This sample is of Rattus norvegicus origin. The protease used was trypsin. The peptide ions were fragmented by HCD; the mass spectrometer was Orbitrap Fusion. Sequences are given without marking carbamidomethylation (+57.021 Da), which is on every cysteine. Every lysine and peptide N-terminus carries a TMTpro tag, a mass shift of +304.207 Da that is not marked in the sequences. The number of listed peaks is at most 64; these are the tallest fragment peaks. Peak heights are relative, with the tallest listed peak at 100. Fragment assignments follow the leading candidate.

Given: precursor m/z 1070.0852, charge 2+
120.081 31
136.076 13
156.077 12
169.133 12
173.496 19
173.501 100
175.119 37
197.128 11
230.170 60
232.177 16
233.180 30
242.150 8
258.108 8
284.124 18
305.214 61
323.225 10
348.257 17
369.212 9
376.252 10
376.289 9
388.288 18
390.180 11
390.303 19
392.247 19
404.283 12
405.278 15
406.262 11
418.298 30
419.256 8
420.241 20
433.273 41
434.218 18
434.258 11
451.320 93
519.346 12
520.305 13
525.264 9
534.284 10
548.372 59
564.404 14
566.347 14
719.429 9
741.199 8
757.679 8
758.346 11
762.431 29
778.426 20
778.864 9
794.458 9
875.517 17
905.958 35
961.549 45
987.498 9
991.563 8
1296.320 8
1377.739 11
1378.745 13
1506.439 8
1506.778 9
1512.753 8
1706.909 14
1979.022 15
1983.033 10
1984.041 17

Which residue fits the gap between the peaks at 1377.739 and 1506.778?
Here the gap is 129.039, a match for glutamate (E) with its residue mass of 129.043.

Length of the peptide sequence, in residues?
16 residues long.

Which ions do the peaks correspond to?
ion	m/z
y1	175.119
tag ion	305.214
y3-NH3	390.180
a1	405.278
b1	433.273
b2	520.305
b4	762.431
b5	875.517
y8	961.549
y12	1377.739
b10	1378.745
y13	1506.778
y15	1706.909

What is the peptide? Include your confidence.
1. QSLELTSDLSILQMTR | 0.99